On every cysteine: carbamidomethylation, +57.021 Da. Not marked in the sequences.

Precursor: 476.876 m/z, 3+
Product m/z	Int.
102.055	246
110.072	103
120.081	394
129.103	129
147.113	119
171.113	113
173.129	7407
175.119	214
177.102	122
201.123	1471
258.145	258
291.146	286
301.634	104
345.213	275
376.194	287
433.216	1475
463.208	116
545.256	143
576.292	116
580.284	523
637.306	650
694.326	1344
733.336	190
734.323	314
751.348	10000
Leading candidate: GPDENLEEGPDEK
Est. probability: 0.60
Alternatives: none in contention
Fragment assignments: 102.055 -> imm(E) | 129.103 -> y_1-H2O | 147.113 -> y_1 | 258.145 -> y_2-H2O | 545.256 -> y_5

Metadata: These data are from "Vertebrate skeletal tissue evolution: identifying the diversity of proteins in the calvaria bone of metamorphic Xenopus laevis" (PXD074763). The sample is from Xenopus laevis. The sample: material: calvaria bone (frontoparietal); time: stage NF60 (metamorphic tadpole). Enzymatic digestion was performed using trypsin. Which instrument? Q Exactive HF-X. Peaks come from MaxQuant's processed lists, in which most multiply charged fragments are given as 1+.